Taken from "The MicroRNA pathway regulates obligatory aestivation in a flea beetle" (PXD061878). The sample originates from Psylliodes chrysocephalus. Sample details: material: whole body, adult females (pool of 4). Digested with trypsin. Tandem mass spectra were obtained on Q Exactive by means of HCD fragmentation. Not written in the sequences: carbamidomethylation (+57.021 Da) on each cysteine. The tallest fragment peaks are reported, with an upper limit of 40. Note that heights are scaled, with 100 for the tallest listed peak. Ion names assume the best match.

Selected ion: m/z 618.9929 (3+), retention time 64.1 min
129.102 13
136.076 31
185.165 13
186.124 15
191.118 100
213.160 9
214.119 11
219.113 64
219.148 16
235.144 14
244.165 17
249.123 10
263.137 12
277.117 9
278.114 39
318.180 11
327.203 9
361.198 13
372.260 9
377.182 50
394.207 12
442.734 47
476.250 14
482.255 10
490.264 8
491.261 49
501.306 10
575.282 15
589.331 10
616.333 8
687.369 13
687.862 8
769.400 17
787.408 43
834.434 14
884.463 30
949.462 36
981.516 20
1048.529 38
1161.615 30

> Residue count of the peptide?
16 residues long.

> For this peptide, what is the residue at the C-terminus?
Lysine, symbol K.

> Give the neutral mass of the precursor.
It comes to 1853.957 Da, via (m/z − 1.00728) × 3.

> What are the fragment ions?
y1-H2O at 129.102; immonium Y at 136.076; int VL-CO at 185.165; int NV-CO at 186.124; a2 at 191.118; int VL at 213.160; int NV at 214.119; b2 at 219.113; int VY-CO at 235.144; y2 at 244.165; int VY at 263.137; int YN at 278.114; b3 at 318.180; int NVL at 327.203; y3 at 372.260; int VYN at 377.182; int VYNV at 476.250; int YNVL at 490.264; y4 at 501.306; y5 at 616.333; y6 at 687.369; y12++ at 687.862; y13++ at 769.400; y7 at 834.434; y8 at 949.462; y9 at 1048.529; y10 at 1161.615

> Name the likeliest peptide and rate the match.
* AFVYNVLVDFADEKPK	almost certain, 99%
Probable second peptide in the scan: FEANIIGEPPPTVEWR (3+), giving b2 at 277.117; y2 at 361.198; b5 at 575.282; y6 at 787.408; y7 at 884.463; y8 at 981.516